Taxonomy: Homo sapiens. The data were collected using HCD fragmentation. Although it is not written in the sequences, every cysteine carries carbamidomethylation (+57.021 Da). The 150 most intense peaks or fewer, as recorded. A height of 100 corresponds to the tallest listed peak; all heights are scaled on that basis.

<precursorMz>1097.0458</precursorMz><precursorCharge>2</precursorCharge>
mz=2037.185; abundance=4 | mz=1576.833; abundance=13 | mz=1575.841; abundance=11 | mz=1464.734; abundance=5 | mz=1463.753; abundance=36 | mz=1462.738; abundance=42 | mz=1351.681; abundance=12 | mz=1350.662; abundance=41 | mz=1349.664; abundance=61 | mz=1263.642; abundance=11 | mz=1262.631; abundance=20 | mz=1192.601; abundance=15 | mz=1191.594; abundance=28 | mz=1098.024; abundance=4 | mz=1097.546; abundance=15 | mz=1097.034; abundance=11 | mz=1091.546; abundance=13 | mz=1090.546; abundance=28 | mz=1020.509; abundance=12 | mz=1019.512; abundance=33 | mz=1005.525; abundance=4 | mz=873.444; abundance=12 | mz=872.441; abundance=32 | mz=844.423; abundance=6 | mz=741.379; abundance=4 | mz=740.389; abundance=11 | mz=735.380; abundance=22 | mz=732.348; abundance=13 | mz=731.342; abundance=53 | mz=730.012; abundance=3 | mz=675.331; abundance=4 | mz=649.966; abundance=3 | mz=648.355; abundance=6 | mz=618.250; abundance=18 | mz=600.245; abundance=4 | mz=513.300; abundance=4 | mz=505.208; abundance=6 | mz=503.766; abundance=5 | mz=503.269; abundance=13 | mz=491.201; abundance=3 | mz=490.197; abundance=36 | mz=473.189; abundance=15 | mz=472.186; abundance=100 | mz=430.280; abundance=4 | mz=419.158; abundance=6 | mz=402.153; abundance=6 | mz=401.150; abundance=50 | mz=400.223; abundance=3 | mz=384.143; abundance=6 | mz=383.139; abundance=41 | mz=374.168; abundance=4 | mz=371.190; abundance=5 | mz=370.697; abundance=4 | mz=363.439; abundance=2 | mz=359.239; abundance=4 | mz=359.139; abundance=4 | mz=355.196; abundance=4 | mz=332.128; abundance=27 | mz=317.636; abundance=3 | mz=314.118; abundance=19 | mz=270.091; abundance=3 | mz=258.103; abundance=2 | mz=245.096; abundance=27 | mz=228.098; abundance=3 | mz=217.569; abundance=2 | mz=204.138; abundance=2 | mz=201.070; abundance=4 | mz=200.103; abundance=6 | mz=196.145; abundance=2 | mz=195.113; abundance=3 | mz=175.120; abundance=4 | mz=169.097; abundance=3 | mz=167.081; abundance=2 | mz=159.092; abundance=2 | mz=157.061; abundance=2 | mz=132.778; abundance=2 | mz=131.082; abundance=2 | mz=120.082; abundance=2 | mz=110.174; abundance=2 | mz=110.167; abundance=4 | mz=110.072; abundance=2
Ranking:
  [+42.0106]-AMSSAQIISATAFHSSMALAR, 0.99
Precursor error: +2.4 ppm
Neutral mass: 2192.077 Da
Residues the ladder does not order: A1-M2, S16-M17, L19-A20
Peak annotations:
472.186,b(5)-H2O
1349.664,y(13)
731.342,b(7)
401.150,b(4)-H2O
1462.738,y(14)
1350.662,y(13) isotope
490.197,b(5)
1463.753,y(14) isotope
1019.512,y(9)
872.441,y(8)
1090.546,y(10)
1191.594,y(11)
332.128,b(3)
245.096,b(2)
735.380,y(7)
1262.631,y(12)
314.118,b(3)-H2O
618.250,b(6)
1192.601,y(11) isotope
473.189,b(5)-H2O isotope
1576.833,y(15) isotope
732.348,b(7) isotope
1091.546,y(10) isotope
1020.509,y(9) isotope
873.444,y(8) isotope
1263.642,y(12) isotope
1575.841,y(15)
419.158,b(4)
648.355,y(6)
844.423,b(8)
200.103,internal-AQ
402.153,b(4)-H2O isotope
175.120,y(1)
430.280,y(4)
675.331,y(13)^2+
374.168,internal-SSAQ
600.245,b(6)-H2O
359.239,y(3)
400.223,internal-SAQI
491.201,b(5) isotope
110.072,immonium H
120.082,immonium F